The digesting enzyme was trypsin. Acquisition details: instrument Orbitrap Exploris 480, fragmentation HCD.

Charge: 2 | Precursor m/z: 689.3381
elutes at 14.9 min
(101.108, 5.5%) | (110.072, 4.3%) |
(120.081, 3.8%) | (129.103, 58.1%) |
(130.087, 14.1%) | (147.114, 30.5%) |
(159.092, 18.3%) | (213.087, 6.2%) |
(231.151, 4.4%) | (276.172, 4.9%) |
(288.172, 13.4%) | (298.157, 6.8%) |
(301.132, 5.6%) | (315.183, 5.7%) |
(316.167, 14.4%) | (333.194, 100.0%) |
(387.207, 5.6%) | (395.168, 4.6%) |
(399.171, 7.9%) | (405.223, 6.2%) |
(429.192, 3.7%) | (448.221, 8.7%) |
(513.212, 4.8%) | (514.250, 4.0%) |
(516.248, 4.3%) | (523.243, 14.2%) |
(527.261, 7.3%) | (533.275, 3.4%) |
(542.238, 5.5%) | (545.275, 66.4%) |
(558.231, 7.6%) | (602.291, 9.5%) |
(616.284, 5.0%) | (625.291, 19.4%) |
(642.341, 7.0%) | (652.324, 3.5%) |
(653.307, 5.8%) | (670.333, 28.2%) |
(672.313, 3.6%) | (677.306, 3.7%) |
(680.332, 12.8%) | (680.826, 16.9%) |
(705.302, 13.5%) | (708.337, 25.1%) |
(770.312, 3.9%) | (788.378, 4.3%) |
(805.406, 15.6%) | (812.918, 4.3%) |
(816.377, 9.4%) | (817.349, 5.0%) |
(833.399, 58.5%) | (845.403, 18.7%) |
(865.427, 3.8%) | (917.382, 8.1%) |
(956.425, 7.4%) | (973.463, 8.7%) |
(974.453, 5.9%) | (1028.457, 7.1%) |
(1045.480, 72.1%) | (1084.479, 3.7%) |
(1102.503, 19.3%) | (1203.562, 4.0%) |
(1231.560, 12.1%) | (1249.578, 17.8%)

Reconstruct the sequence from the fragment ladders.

The precursor has m/z 689.3381 and charge 2+, which gives a neutral mass of 1376.662 Da.

The y series is read from the C-terminus and starts from water plus a proton (19.018):
y1 147.114: +128.096 = K
y2 333.194: +186.080 = W
y3 448.221: +115.027 = D
y4 545.275: +97.054 = P
y5 708.337: +163.062 = Y
y6 845.403: +137.066 = H
y7 973.463: +128.060 = Q
y8 1102.503: +129.040 = E
y9 1249.578: +147.075 = F
Remainder from the last y ion to MH+: 128.09 = K

b series, N-terminal residue first, counted from a proton (1.007):
b2 276.172: +275.165 = maybe F + K; order not shown
b4 533.275: +257.103 = maybe A + W, or E + Q; order not shown
b5 670.333: +137.058 = H
b6 833.399: +163.066 = Y
b8 1045.480: +212.081 = maybe D + P; order not shown
b9 1231.560: +186.080 = W
What remains between the final b ion and the whole peptide (MH+, less water)? 128.10 = K

The sequence assigned to this spectrum is KFEQHYPDWK, and its computed mass is 1376.651 Da.

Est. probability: 0.99
Ions assigned: a1 = 101.108 | immonium H = 110.072 | immonium F = 120.081 | y1-H2O = 129.103 | y1-NH3 = 130.087 | y1 = 147.114 | immonium W = 159.092 | PD internal = 213.087 | b2 = 276.172 | HY internal = 301.132 | y2-H2O = 315.183 | y2-NH3 = 316.167 | y2 = 333.194 | b3-H2O = 387.207 | EQH internal = 395.168 | PDW internal = 399.171 | QHY internal = 429.192 | y3 = 448.221 | HYPD internal = 513.212 | b4-NH3 = 516.248 | b8++ = 523.243 | y4-H2O = 527.261 | b4 = 533.275 | FEQH internal = 542.238 | y4 = 545.275 | EQHY internal = 558.231 | b9++ = 616.284 | y9++ = 625.291 | a5 = 642.341 | b5-H2O = 652.324 | b5-NH3 = 653.307 | b5 = 670.333 | prec-H2O++ = 680.332 | prec-NH3++ = 680.826 | y5 = 708.337 | a6 = 805.406 | b6-NH3 = 816.377 | b6 = 833.399 | y6 = 845.403 | y7-NH3 = 956.425 | y7 = 973.463 | b8-NH3 = 1028.457 | b8 = 1045.480 | y8 = 1102.503 | a9 = 1203.562 | b9 = 1231.560 | y9 = 1249.578